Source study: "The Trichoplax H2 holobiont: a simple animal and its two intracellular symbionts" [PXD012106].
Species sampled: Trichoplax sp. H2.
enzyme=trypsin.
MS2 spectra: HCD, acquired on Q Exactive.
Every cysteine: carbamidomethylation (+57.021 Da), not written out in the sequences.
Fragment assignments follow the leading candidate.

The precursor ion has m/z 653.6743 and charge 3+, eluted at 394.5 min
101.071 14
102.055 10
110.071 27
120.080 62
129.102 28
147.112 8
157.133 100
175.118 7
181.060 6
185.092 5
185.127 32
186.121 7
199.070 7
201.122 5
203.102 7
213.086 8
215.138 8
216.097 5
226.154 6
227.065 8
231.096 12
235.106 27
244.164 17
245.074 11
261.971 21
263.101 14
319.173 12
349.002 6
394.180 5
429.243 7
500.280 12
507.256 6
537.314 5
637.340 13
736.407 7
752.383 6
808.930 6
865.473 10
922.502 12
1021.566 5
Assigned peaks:
| m/z | ion |
|---|---|
| 147.112 | y1 |
| 507.256 | y4 |
| 129.102 | y1-H2O |
| 101.071 | immonium Q |
| 102.055 | immonium E |
| 110.071 | immonium H |
Interpretation: ASQQIMHSLTLLETCVK
Est. probability: 0.60
Runners-up: none
Probably co-isolated: ALEDFDPDSSHELSLQKDDVVSVVHAANPK/5 at m/z 653.32, with b2 185.127, y2 244.164, y4 429.243, y5 500.280, y6 637.340, y7 736.407